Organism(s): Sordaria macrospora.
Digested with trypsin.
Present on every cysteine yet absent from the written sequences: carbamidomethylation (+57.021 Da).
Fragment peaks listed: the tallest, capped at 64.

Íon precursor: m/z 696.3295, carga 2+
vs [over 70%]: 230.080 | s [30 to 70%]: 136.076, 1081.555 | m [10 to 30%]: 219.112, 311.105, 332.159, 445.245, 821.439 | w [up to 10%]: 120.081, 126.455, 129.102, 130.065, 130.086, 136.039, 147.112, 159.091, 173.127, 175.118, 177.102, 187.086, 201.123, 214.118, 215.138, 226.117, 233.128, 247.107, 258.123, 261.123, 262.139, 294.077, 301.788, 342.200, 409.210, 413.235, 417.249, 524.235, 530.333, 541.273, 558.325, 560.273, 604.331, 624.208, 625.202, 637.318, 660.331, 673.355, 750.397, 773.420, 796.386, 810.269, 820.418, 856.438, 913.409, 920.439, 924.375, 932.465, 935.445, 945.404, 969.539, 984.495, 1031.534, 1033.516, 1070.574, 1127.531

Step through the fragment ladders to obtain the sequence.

The precursor has m/z 696.3295 and charge 2+, which gives a neutral mass of 1390.644 Da.

y ions, from the C-terminus, starting at water plus a proton (19.018):
y1 147.112: +128.094 = K
y2 262.139: +115.027 = D
y3 409.210: +147.071 = F
y4 524.235: +115.025 = D
y5 637.318: +113.083 = L/I
y6 750.397: +113.079 = L/I
y7 821.439: +71.042 = A
y8 984.495: +163.056 = Y
y9 1081.555: +97.060 = P
Remainder from the last y ion to MH+: 310.10 = maybe M(+15.99) + Y; order not shown

Partial sequence: [310.10]PYALLDFDK. Read L as L or I.

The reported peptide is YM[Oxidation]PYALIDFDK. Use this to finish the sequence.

310.10 Da is YM[Oxidation], whose residues add up to 310.099.
Peptide mass: 1390.648 Da (calculated).

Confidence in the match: almost certain
Ions assigned: y1 = 147.112 | y2 = 262.139 | y3 = 409.210 | y4 = 524.235 | y5 = 637.318 | y6 = 750.397 | y7 = 821.439 | y8 = 984.495 | y9 = 1081.555 | y9^2 = 541.273 | b2 = 311.105 | y1-H2O = 129.102 | y1-NH3 = 130.086 | b2-CH4SO = 247.107 | int PYA = 332.159 | int LID = 342.200 | int ALID = 413.235 | int PYAL = 445.245 | int PYALI = 558.325 | int PYALID = 673.355 | imm(F) = 120.081 | imm(Y) = 136.076